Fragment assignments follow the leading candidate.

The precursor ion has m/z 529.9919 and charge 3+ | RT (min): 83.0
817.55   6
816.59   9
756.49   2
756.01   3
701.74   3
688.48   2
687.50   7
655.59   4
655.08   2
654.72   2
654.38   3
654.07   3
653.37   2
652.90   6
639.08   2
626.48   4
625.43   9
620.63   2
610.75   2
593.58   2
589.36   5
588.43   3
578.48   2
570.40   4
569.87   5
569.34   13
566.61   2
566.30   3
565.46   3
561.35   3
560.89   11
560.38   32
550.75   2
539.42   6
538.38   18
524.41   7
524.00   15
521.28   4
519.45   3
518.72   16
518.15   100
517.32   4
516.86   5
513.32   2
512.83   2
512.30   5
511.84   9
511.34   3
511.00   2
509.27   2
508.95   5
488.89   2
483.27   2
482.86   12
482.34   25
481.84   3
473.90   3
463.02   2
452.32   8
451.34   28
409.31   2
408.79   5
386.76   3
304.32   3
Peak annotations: {"y(1)": 451.34, "y(2)": 538.38, "y(3)": 625.43, "y(4)²⁺": 386.76, "b(3)": 588.43, "b(4)": 687.50, "b(5)": 816.59, "b(6)²⁺": 482.34, "b(8)²⁺": 569.34, "a(3) or b(8)-H2O²⁺": 560.38, "precursor-H2O³⁺": 524.00, "y(1)+i": 452.32, "y(2)+i": 539.42, "y(3)+i": 626.48, "b(4)+i": 688.48, "b(5)+i": 817.55}
Possible peptides:
- [TMTpro]-LAVVEFSSK[TMTpro] (prob. 99%)
Modifications: a TMTpro tag on the N-terminus and a TMTpro tag on K9 | Molecular formula: C61[13C]14H124N12[15N]4O20 | Error: +0.6 ppm | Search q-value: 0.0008 | Source protein: Thioredoxin domain-containing protein 8 (TXNDC8, F6RGV4) | Position in protein: 22-30 | Species: Macaca mulatta | Order taken from the database: L1-V3

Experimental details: Sample origin: Macaca mulatta. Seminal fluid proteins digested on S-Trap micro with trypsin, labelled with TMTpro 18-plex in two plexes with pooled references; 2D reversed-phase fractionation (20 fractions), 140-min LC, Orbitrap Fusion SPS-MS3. Sample details: run type: fraction series; material: seminal fluid; mixed conditions: pre-THC, moderate THC, heavy THC and post-discontinuation samples plus pooled reference. The proteins underwent trypsin digestion. The spectra were recorded on Orbitrap Fusion. Fragment m/z values are accurate only to about 0.5.